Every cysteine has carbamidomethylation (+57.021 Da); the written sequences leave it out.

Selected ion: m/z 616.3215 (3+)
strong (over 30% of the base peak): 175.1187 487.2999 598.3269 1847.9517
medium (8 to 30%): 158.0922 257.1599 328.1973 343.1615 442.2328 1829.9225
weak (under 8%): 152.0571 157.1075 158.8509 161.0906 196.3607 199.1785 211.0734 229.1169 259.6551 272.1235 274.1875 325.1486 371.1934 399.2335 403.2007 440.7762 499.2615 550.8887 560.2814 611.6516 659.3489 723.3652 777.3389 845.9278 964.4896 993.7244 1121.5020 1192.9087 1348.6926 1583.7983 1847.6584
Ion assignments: 175.12 [y1 +R], 964.49 [y8], 1348.69 [y11 +VER], 845.93 [y14++ +NLD], 499.26 [b4], 598.33 [b5 +V], 442.23 [b7++ +ER], 723.37 [b12++], 157.11 [y1-H2O], 158.09 [y1-NH3], 343.16 [internal NLD]
Ranking:
1. RNLDVERPSYTNLNR, good, 90%
Intensity explained: 43%
Cleavages seen: 6 of 14
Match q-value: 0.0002
Source protein: Tubulin alpha-2 chain (tba-2, P34690)
Residues: 213-227
Species: Caenorhabditis elegans
Observed mass: 1845.943 Da
Order not shown by the fragments: N2-D4, E6-R7, P8-N12, L13-N14

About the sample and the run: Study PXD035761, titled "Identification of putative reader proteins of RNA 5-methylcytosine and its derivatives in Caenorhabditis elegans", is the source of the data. The sample originates from Caenorhabditis elegans. Sample conditions: material: whole worm lysate, RNA bait pulldown; time: gravid adult; medium: NGM plates with E. coli HB101. Cleaved with trypsin. The data come from Q Exactive. Multiply charged fragments may be listed at their singly charged m/z, since the data were charge-deconvoluted.